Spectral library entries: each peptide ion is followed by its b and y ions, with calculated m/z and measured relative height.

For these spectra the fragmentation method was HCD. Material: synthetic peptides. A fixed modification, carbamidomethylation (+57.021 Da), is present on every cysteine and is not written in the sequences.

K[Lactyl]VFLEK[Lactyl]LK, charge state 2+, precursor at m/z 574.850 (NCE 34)
849.508|999 y(6)
300.192|253 b(2)
702.440|209 y(5)
589.356|196 y(4)
147.113|181 y(1)
948.576|175 y(7)
460.313|119 y(3)
260.197|116 y(2)
447.260|92 b(3)

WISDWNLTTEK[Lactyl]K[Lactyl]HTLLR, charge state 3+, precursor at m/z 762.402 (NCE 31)
175.119|999 y(1)
993.518|983 y(15)^2
300.171|772 b(2)
892.489|667 y(13)^2
1269.716|590 y(9)
1370.764|578 y(10)
742.428|564 y(11)^2
639.394|545 y(5)
685.886|516 y(10)^2
839.510|460 y(6)
1039.626|444 y(7)
502.335|430 y(4)
799.449|335 y(12)^2
288.203|290 y(2)
635.362|264 y(9)^2
1168.668|242 y(8)
1050.060|235 y(16)^2
387.203|213 b(3)
520.317|190 y(7)^2
201.147|127 y(3)^2
915.436|126 b(7)
502.230|124 b(4)
1483.848|105 y(11)
401.287|87 y(3)
420.259|55 y(6)^2
320.200|52 y(5)^2
802.352|34 b(6)
584.838|18 y(8)^2
950.002|14 y(14)^2

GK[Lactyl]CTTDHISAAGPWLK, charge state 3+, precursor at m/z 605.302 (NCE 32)
258.145|999 b(2)
829.457|908 y(8)
147.113|385 y(1)
698.865|300 y(13)^2
942.541|285 y(9)
260.197|256 y(2)
272.168|254 y(4)^2
600.350|206 y(5)
671.388|159 y(6)
1079.600|121 y(10)
742.425|117 y(7)
543.329|113 y(4)
597.817|111 y(11)^2
648.341|105 y(12)^2
446.276|104 y(3)
1072.473|92 b(9)
540.303|87 y(10)^2
436.682|74 b(7)^2
872.357|73 b(7)
1194.627|59 y(11)
536.740|54 b(9)^2
471.774|27 y(9)^2
519.223|18 b(4)
607.777|16 b(11)^2
300.679|13 y(5)^2
415.232|13 y(8)^2
1295.674|9 y(12)
620.271|8 b(5)
1396.722|7 y(13)
684.814|6 b(13)^2
1554.701|6 b(14)
1271.568|5 b(12)

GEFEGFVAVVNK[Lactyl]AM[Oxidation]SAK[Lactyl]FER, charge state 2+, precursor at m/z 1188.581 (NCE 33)
334.140|999 b(3)
1341.647|993 y(10)
175.119|939 y(1)
1610.821|897 y(13)
1440.715|863 y(11)
187.071|542 b(2)
809.415|470 y(6)
956.451|466 y(7)
1539.784|454 y(12)
722.383|301 y(5)
1027.488|280 y(8)
451.230|263 y(3)
667.272|256 b(6)
766.341|250 b(7)
651.346|250 y(4)
1227.604|247 y(9)
304.162|233 y(2)

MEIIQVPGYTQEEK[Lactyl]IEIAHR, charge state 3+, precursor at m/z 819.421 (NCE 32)
871.939|999 y(14)^2
261.090|856 b(2)
374.174|704 b(3)
175.119|477 y(1)
312.178|327 y(2)
921.473|282 y(15)^2
383.215|254 y(3)
625.342|234 y(5)
487.258|162 b(4)
738.426|155 y(6)
496.299|143 y(4)
714.385|128 b(6)
713.370|109 y(11)^2
1324.686|95 y(10)
615.317|90 b(5)
938.542|85 y(7)
1196.627|70 y(9)
1067.584|69 y(8)
534.296|67 y(8)^2
794.902|60 y(12)^2
1742.871|60 y(14)
1425.733|58 y(11)
823.413|43 y(13)^2
1031.523|18 b(9)
985.503|17 y(16)^2
1141.572|15 b(19)^2
1645.818|12 y(13)
1389.672|5 b(12)

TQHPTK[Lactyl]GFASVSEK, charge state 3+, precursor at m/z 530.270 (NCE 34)
620.325|999 y(6)
147.113|989 y(1)
563.293|802 y(10)^2
549.288|689 y(5)
363.187|652 y(3)
367.172|535 b(3)
824.415|528 y(8)
230.114|510 b(2)
822.410|365 b(7)
462.256|270 y(4)
767.393|212 y(7)
411.709|185 b(7)^2
276.155|185 y(2)
969.479|177 b(8)

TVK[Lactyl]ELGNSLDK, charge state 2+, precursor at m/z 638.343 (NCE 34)
201.123|999 b(2)
875.447|980 y(8)
746.404|697 y(7)
633.320|533 y(6)
147.113|238 y(1)
538.285|236 y(9)^2
401.239|200 b(3)
262.140|157 y(2)
462.256|108 y(4)
576.299|99 y(5)
530.282|70 b(4)
375.224|47 y(3)
814.430|36 b(7)

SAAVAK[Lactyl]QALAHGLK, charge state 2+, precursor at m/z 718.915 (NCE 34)
230.114|999 b(3)
1108.647|657 y(10)
159.076|447 b(2)
1037.610|392 y(9)
837.494|375 y(8)
454.277|289 y(4)
709.436|287 y(7)
317.218|277 y(3)
329.182|262 b(4)
525.314|234 y(5)
400.219|188 b(5)
638.398|166 y(6)
147.113|122 y(1)
1207.716|113 y(11)
554.827|79 y(10)^2
519.309|69 y(9)^2
604.362|66 y(11)^2
600.335|46 b(6)
260.197|43 y(2)
639.880|41 y(12)^2
1278.753|39 y(12)
799.431|32 b(8)
1177.632|19 b(12)

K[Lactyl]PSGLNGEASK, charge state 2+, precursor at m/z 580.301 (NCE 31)
959.479|999 y(10)
862.427|832 y(9)
480.243|799 y(10)^2
298.176|444 b(2)
775.394|318 y(8)
147.113|290 y(1)
234.145|246 y(2)
385.208|230 b(3)
305.182|208 y(3)
491.246|127 y(5)
605.289|114 y(6)
926.458|105 b(9)
718.373|86 y(7)
855.421|79 b(8)
442.230|48 b(4)
726.378|39 b(7)
434.225|36 y(4)
669.357|35 b(6)
555.314|28 b(5)
428.214|25 b(8)^2
335.182|20 b(6)^2
507.249|18 b(10)^2
359.690|17 y(7)^2
1013.490|16 b(10)
431.717|6 y(9)^2
246.127|4 y(5)^2
463.733|3 b(9)^2